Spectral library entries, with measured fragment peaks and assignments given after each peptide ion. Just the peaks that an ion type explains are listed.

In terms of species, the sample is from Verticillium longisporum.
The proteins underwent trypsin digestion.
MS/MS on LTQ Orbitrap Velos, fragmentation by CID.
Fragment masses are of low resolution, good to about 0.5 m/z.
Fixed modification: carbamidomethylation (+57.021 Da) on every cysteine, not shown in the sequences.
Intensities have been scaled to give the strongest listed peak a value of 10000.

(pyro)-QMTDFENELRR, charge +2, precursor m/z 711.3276
344.39 ... 1223 [y5++ or b3]; 444.43 ... 316 [y3]
459.10 ... 334 [b4]; 482.52 ... 10000 [y7++]
670.36 ... 589 [y5-NH3]; 671.46 ... 191 [y5-NH3 isotope]
687.34 ... 235 [y5]; 702.44 ... 880 [prec-H2O++]
799.47 ... 333 [y6-NH3]; 978.38 ... 266 [b8]
1247.49 ... 512 [b10]; 1248.67 ... 223 [b10 isotope]
Probability correct: 0.99